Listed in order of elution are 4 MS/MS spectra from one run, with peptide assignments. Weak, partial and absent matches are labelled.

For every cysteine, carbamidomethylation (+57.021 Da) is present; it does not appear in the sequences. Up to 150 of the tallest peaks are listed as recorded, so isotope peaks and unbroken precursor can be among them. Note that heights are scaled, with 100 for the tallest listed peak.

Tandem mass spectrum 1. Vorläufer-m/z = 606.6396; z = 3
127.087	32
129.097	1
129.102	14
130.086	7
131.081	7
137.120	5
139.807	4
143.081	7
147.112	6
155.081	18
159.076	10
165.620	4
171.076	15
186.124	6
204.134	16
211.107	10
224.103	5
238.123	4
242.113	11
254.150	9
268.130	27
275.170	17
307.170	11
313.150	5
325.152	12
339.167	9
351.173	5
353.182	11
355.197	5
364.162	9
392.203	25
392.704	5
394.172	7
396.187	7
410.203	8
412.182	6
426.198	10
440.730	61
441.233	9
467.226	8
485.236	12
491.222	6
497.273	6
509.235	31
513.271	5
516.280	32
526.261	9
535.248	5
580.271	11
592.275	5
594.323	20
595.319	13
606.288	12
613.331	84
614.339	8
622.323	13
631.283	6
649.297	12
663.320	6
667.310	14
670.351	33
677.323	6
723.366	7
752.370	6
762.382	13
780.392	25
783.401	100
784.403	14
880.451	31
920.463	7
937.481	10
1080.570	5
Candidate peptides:
- TGPP(+15.99)GPSGITGPP(+15.99)GPP(+15.99)GAAGK 65%
- TGPPGP(+15.99)SGITGPP(+15.99)GPP(+15.99)GAAGK 10%
Positional isomers that this scan does not fully resolve.
Assigned peaks for the first candidate:
y_1	147.112
y_2	204.134
y_3	275.170
y_6	516.280
y_7	613.331
y_7^2	307.170
y_8	670.351
y_9	783.401
y_9^2	392.203
y_10	880.451
y_10^2	440.730
y_11	937.481
b_2	159.076
b_5	426.198
b_8	667.310
b_9	780.392
y_1-18	129.102
y_1-17	130.086
y_2-18	186.124
b_3-18	238.123
b_7-18	592.275
b_8-18	649.297
b_9-18	762.382
a_2	131.081
internal-GP-28	127.087
internal-AA	143.081
internal-GP	155.081
internal-P(+15.99)G	171.076
internal-PP(+15.99)	211.107
internal-GPS-18	224.103
internal-GPS	242.113
internal-GPP(+15.99)	268.130
internal-P(+15.99)GAA	313.150
internal-GPP(+15.99)G	325.152
internal-PP(+15.99)GA	339.167
internal-PSGI	355.197
internal-PP(+15.99)GAA	410.203
internal-P(+15.99)GPSG	412.182
internal-PP(+15.99)GAAG	467.226
internal-PP(+15.99)GPSG	509.235
internal-PSGITG	513.271
internal-PP(+15.99)GPP(+15.99)G	535.248
y_9^2 M+1	392.704
y_10^2 M+1	441.233
y_7 M+1	614.339
y_9 M+1	784.403

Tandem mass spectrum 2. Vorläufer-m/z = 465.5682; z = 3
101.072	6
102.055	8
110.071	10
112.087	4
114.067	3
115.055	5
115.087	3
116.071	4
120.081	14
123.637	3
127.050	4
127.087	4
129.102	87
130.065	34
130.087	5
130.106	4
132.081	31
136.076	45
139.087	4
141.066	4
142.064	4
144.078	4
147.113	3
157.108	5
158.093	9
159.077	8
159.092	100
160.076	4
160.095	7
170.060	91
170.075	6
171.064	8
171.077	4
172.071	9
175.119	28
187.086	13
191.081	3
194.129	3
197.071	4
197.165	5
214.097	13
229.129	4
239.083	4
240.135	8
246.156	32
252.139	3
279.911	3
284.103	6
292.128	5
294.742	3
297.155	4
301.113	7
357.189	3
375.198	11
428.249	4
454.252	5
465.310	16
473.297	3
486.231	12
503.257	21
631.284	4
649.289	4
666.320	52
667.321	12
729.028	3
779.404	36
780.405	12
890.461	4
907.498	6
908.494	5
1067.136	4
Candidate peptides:
- WNGEKLYQEAR as its M+1 isotope 99%
Residues the ladder does not order: W1-E4
Assigned peaks:
y_1	175.119
y_2	246.156
y_3	375.198
y_4	503.257
y_5	666.320
y_6	779.404
y_7	907.498
y_7^2	454.252
y_1-18	157.108
y_1-17	158.093
y_2-17	229.129
y_3-18	357.189
y_4-17	486.231
y_5-17	649.289
b_2-17	284.103
internal-NG-28	144.078
internal-NG	172.071
internal-YQ	292.128
internal-NGE	301.113
internal-GEKL	428.249
Q immonium	101.072
E immonium	102.055
R-17 immonium	112.087
Y immonium	136.076
W immonium	159.092
W immonium M+1	160.095
y_5 M+1	667.321
y_6 M+1	780.405
y_7 M+1	908.494

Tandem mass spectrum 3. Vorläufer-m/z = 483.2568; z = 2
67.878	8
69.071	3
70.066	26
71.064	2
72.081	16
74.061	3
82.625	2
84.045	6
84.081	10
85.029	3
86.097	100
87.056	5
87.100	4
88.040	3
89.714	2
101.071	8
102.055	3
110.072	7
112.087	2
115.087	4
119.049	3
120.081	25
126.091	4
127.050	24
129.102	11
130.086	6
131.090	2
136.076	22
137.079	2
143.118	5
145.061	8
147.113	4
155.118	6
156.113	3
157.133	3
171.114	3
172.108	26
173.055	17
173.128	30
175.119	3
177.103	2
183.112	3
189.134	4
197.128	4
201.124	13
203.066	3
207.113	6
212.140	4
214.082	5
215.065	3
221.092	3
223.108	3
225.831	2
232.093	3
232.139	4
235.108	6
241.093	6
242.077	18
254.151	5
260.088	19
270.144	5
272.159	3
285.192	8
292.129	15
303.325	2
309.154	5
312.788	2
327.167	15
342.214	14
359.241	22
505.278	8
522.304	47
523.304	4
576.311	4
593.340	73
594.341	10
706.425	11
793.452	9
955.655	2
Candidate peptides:
- GDSLAYGLR(+14.02) 90%
Residues the ladder does not order: G1-D2, G7-L8
Assigned peaks:
y_1	189.134
y_3	359.241
y_4	522.304
y_5	593.340
y_6	706.425
y_7	793.452
b_2	173.055
b_3	260.088
y_1-17	172.108
y_2-17	285.192
y_3-17	342.214
y_4-17	505.278
y_5-17	576.311
b_3-18	242.077
a_2	145.061
a_3	232.093
internal-GL-28	143.118
internal-GL	171.114
internal-SL-28	173.128
internal-SL-18	183.112
internal-SL	201.124
internal-DS	203.066
internal-AY-28	207.113
internal-YG	221.092
internal-AY	235.108
internal-SLA-18	254.151
internal-SLA	272.159
internal-AYG	292.129
L/I immonium	86.097
D immonium	88.040
Y immonium	136.076
L/I immonium M+1	87.100
Y immonium M+1	137.079
y_4 M+1	523.304
y_5 M+1	594.341

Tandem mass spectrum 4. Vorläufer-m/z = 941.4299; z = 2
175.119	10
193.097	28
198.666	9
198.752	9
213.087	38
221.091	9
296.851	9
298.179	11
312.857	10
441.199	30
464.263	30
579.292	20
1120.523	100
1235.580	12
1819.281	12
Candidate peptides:
- GYTPDLDPETVDDAFAR 90%
Residues the ladder does not order: G1-Y2, T3-L6, P8-D12, A14-A16
Assigned peaks:
y_1	175.119
y_4	464.263
y_5	579.292
y_10	1120.523
y_11	1235.580
b_2	221.091
a_2	193.097
internal-PD	213.087
internal-PDLD	441.199

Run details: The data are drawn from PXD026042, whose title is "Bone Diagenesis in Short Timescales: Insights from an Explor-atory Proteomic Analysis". In terms of species, the sample is from Rattus rattus. Bone decalcified in 10% formic acid; the insoluble pellet was extracted with guanidine hydrochloride, buffer-exchanged, reduced, alkylated, trypsin-digested and C18-desalted; nanoLC-MS/MS on a Q Exactive Plus with a top-10 DDA method. Sample details: material: limb bone; extract: acid-insoluble guanidine hydrochloride extract. The peptides result from digestion with trypsin.